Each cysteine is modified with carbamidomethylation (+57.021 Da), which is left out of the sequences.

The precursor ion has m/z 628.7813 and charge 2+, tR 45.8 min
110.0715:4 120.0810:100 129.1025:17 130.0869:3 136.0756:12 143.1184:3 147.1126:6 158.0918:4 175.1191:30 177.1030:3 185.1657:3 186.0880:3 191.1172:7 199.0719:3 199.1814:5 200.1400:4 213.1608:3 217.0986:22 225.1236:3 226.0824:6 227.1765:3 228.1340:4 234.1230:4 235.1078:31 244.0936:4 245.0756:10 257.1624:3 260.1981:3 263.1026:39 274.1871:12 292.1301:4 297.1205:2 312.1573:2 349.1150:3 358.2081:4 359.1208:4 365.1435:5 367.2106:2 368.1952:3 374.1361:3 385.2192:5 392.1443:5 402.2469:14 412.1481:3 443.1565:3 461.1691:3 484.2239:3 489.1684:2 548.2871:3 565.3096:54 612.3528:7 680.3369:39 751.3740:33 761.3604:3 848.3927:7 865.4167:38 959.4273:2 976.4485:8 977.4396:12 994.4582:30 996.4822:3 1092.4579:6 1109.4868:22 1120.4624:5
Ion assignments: 175.1191: y1, 274.1871: y2, 402.2469: y3, 565.3096: y4, 680.3369: y5, 751.3740: y6, 865.4167: y7, 994.4582: y8, 1109.4868: y9, 263.1026: b2, 392.1443: b3, 158.0918: y1-NH3, 257.1624: y2-NH3, 385.2192: y3-NH3, 548.2871: y4-NH3, 848.3927: y7-NH3, 976.4485: y8-H2O, 977.4396: y8-NH3, 1092.4579: y9-NH3, 374.1361: b3-H2O, 235.1078: a2, 186.0880: internal NA, 200.1400: internal QV-CO, 226.0824: internal EN-H2O, 228.1340: internal QV, 244.0936: internal EN, 245.0756: internal DE, 292.1301: internal YQ, 359.1208: internal DEN, 120.0810: immonium F, 136.0756: immonium Y
Ranking:
1. FDENADYQVR (high, 99%)
Calculated mass: 1255.5469 Da | Precursor error: +0.9 ppm | Neutral mass: 1255.548 Da

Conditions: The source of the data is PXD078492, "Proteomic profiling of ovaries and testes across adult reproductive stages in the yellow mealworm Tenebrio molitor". Source species: Tenebrio molitor. Recorded for this sample: material: ovary; time: 1 days post-eclosion. Protease used: trypsin. Instrument: Q Exactive HF (fragmentation by HCD).